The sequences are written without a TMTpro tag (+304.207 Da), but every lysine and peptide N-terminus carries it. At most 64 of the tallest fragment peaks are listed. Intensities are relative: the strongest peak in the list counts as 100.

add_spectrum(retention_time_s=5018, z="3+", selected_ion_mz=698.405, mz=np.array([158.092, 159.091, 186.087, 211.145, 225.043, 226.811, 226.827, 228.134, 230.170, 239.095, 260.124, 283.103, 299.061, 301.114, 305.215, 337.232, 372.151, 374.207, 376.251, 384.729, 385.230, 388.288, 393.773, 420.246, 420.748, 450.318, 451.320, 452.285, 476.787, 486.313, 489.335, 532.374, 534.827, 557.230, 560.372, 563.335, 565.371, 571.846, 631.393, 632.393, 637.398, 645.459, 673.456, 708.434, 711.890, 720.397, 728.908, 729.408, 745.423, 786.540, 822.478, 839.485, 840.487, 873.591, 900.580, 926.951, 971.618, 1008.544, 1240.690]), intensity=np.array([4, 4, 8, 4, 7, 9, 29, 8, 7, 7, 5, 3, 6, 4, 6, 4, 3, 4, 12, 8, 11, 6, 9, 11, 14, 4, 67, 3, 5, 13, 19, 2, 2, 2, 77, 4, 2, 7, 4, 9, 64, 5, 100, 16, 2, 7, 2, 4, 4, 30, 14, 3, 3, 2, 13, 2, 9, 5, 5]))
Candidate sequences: {"ALALLNANGENAWK": "99%"}
PTMs: only the fixed ones
Elemental formula: C82[13C]14H155N21[15N]4O26
Calculated mass: 2092.1926 Da
Neutral mass: 2092.193 Da
Order not shown by the fragments: G9-E10
Assigned peaks: 158.092 -> int NA-CO; 159.091 -> imm. W; 186.087 -> int NA; 228.134 -> int LN; 283.103 -> int NGE-H2O; 301.114 -> int NGE; 305.215 -> cleaved tag; 372.151 -> int ANGE; 376.251 -> b1; 451.320 -> y1; 489.335 -> b2; 532.374 -> a3; 560.372 -> b3; 637.398 -> y2; 645.459 -> a4; 673.456 -> b4; 708.434 -> y3; 786.540 -> b5; 822.478 -> y4; 900.580 -> b6; 971.618 -> b7; 1008.544 -> y6

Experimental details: The sample was digested using trypsin. These spectra were measured on Orbitrap Fusion Lumos.